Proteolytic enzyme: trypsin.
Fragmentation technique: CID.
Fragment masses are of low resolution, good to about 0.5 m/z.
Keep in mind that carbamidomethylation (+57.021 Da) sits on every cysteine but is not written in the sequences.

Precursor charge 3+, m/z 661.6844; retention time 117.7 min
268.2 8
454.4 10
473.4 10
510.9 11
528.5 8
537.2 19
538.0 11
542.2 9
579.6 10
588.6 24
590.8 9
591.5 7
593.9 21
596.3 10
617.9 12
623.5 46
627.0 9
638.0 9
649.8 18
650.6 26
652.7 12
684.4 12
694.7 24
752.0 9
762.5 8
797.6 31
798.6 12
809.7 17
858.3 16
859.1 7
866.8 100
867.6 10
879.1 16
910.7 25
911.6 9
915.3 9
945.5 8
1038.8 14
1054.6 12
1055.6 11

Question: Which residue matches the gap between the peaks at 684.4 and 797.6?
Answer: The step is 113.2; leucine or isoleucine (L/I) has residue mass 113.1 and matches it.

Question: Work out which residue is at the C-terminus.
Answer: Lysine, K.

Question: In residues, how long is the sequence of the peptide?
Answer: 17 residues.

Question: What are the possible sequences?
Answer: DK[Label:13C(6)15N(2)]NDDIVHQILTEGLEK[Label:13C(6)15N(2)] - firm

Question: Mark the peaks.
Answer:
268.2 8 n/a
454.4 10 y4
473.4 10 b8++
510.9 11 y9-H2O++ or b13+++
528.5 8 b9-H2O++
537.2 19 b9++
538.0 11 n/a
542.2 9 n/a
579.6 10 y10-H2O++
588.6 24 y10++
590.8 9 n/a
591.5 7 n/a
593.9 21 b10++
596.3 10 b5
617.9 12 n/a
623.5 46 y16+++
627.0 9 n/a
638.0 9 y11++
649.8 18 n/a
650.6 26 b11++
652.7 12 n/a
684.4 12 y6
694.7 24 y12++
752.0 9 y13++
762.5 8 n/a
797.6 31 y7
798.6 12 y7 isotope
809.7 17 y14++
858.3 16 n/a
859.1 7 n/a
866.8 100 y15++
867.6 10 n/a
879.1 16 n/a
910.7 25 y8
911.6 9 y8 isotope
915.3 9 b16++
945.5 8 b8
1038.8 14 y9
1054.6 12 n/a
1055.6 11 n/a

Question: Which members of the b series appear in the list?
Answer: b5, b8, b9, b10, b11 and b16.